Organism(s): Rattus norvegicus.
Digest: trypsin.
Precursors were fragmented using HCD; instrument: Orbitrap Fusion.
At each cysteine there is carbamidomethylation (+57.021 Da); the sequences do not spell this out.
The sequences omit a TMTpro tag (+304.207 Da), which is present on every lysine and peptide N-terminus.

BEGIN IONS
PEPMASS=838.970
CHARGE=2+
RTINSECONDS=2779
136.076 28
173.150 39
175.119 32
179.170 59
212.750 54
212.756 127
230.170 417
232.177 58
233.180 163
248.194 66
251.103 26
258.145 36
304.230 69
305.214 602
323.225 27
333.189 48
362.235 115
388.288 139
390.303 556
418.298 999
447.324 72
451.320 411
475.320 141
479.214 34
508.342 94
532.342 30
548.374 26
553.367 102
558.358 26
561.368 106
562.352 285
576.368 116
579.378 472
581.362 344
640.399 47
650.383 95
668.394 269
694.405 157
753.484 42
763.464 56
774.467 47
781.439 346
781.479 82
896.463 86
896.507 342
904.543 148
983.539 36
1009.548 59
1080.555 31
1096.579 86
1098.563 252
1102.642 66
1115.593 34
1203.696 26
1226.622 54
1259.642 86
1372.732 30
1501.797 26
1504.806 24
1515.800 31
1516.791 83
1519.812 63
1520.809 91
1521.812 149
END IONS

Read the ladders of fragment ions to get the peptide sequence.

Precursor at m/z 838.970 and 2+, hence neutral mass 1675.925 Da.

Take water plus a proton (19.018) as the start and read the y series from the C-terminus:
y1 451.320: +432.302 = K(+304.21)
y2 579.378: +128.058 = Q
y3 694.405: +115.027 = D
y4 781.439: +87.034 = S
y5 896.463: +115.024 = D
y6 1009.548: +113.085 = L/I
y7 1096.579: +87.031 = S
y8 1259.642: +163.063 = Y
From the final y ion to the full peptide (MH+): 417.29 = L/I with the terminal +304.21

From a start of one proton (1.007), the b ions read from the N-terminal end:
b1 418.298: +417.291 = L/I with the terminal +304.21
b2 581.362: +163.064 = Y
b3 668.394: +87.032 = S
b4 781.479: +113.085 = L/I
b5 896.507: +115.028 = D
b6 983.539: +87.032 = S
b7 1098.563: +115.024 = D
b8 1226.622: +128.059 = Q
MH+ minus water minus the last b ion: 432.30 = K(+304.21)

The match is LYSLDSDQK (calculated mass 1675.928 Da). These steps cannot tell L from I.

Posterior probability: 99%
What each peak is:
m/z 136.076: Imm-Y
m/z 251.103: int YS
m/z 305.214: tag ion
m/z 390.303: a1
m/z 418.298: b1
m/z 451.320: y1
m/z 479.214: int YSLD
m/z 553.367: a2
m/z 561.368: y2-H2O
m/z 562.352: y2-NH3
m/z 579.378: y2
m/z 581.362: b2
m/z 640.399: a3
m/z 650.383: b3-H2O
m/z 668.394: b3
m/z 694.405: y3
m/z 753.484: a4
m/z 763.464: b4-H2O
m/z 781.439: y4
m/z 781.479: b4
m/z 896.463: y5
m/z 896.507: b5
m/z 983.539: b6
m/z 1009.548: y6
m/z 1080.555: b7-H2O
m/z 1096.579: y7
m/z 1098.563: b7
m/z 1226.622: b8
m/z 1259.642: y8